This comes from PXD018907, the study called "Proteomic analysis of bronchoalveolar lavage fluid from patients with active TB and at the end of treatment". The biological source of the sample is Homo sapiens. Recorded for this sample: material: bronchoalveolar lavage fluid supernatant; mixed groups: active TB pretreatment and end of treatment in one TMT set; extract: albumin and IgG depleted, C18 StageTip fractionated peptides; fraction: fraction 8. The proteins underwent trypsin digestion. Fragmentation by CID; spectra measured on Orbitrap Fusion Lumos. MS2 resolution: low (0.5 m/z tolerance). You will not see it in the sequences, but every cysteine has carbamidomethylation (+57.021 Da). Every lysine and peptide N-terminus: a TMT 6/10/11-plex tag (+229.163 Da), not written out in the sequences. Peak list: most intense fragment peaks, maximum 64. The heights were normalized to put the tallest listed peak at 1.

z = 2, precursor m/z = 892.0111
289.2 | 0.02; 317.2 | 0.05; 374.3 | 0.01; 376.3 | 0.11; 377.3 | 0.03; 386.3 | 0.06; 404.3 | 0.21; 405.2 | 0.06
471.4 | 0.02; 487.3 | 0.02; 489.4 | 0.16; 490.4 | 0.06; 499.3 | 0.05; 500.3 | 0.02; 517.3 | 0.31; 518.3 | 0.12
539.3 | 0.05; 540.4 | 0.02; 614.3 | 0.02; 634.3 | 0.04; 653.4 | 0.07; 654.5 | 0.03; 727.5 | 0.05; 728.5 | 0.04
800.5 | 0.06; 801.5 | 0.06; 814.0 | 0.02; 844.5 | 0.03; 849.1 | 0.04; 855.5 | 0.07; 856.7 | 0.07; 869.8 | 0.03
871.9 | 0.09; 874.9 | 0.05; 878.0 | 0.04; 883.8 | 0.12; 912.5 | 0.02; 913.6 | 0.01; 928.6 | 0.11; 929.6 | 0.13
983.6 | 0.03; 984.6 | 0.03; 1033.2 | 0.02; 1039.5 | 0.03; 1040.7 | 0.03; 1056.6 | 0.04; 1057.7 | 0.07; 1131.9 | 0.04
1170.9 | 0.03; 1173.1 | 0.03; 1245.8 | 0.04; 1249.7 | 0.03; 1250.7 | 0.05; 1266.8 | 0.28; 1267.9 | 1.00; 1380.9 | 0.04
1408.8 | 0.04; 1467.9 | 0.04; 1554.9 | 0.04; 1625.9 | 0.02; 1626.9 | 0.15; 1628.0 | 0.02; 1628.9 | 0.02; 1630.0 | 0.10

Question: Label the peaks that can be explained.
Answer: 539.3 y2 +YK | 653.4 y3 +N | 800.5 y4 +F | 928.6 y6 +GA | 1056.6 y7 +Q | 1266.8 y9 +PL | 317.2 b1 +S | 404.3 b2 +S | 517.3 b3 +I | 614.3 b4 +P | 727.5 b5 +L | 855.5 b6 +Q | 912.5 b7 +G | 983.6 b8 +A | 1039.5 y7-NH3 | 1249.7 y9-NH3 | 386.3 b2-H2O | 499.3 b3-H2O | 289.2 a1 | 489.4 a3 | 376.3 y1 or a2 | 883.8 prec-NH3 2+ | 405.2 b2 isotope | 518.3 b3 isotope | 540.4 y2 isotope | 654.5 y3 isotope

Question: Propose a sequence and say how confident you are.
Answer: SSIPLQGAFNYK (prob. 0.99)

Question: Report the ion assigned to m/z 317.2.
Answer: The peak at m/z 317.2 belongs to b1, i.e. the first residue (S), charge 1+.

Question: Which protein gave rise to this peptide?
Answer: Prolactin-inducible protein (PIP, P12273), residues 74 to 85.